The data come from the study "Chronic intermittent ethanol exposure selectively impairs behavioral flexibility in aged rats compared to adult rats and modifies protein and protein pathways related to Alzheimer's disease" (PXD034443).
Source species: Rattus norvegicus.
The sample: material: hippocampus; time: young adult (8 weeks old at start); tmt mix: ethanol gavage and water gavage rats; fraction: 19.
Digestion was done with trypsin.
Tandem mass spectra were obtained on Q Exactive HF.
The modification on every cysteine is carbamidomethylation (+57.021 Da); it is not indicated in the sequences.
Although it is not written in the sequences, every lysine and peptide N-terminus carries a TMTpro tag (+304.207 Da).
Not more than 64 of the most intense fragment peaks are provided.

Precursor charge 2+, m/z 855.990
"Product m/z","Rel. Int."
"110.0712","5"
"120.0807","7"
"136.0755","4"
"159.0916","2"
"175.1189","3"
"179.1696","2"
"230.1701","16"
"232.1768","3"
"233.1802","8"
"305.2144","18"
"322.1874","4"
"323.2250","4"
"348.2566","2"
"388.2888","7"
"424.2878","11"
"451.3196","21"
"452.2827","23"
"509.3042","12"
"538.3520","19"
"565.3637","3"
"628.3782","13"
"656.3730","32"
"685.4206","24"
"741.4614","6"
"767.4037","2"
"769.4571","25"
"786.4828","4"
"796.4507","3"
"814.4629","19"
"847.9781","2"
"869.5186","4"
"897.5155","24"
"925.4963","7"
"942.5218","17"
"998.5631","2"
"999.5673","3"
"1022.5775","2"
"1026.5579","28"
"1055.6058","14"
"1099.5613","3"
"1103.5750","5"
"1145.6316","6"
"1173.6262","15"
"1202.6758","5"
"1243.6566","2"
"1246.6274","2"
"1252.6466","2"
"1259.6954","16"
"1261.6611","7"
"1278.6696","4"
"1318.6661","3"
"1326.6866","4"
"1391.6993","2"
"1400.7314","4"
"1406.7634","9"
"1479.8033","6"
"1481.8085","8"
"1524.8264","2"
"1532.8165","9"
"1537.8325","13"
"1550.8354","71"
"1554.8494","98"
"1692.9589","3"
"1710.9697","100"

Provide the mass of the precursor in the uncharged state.
1709.965 Da; that is (m/z − 1.00728) times 2.

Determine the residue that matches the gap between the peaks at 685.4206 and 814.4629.
Difference 129.0423, in line with glutamate (E) (residue mass 129.0426).

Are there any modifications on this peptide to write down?
No.

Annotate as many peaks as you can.
immonium F (120.08); cleaved tag (305.21); a1 (424.29); y1 (451.32); b1 (452.28); b2 (509.30); y2 (538.35); a3 (628.38); b3 (656.37); y3 (685.42); a4 (741.46); b4 (769.46); y4-H2O (796.45); y4 (814.46); a5 (869.52); b5 (897.52); y5-NH3 (925.50); y5 (942.52); a6 (998.56); a6 M+1 (999.57); b6 (1026.56); y6 (1055.61); a7 (1145.63); b7 (1173.63); y7 (1202.68); y8 (1259.70); precursor (1710.97)

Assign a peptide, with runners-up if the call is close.
FGFLQEFSK 99%

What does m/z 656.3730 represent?
Ion: b3. m/z: 656.3730. Corresponds to the first 3 residues (FGF), charge 1+.

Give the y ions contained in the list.
y1, y2, y3, y4, y5, y6, y7 and y8.

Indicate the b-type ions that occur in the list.
b1, b2, b3, b4, b5, b6 and b7.

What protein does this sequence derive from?
Contactin-2 (Cntn2, P22063), residues 131 to 139.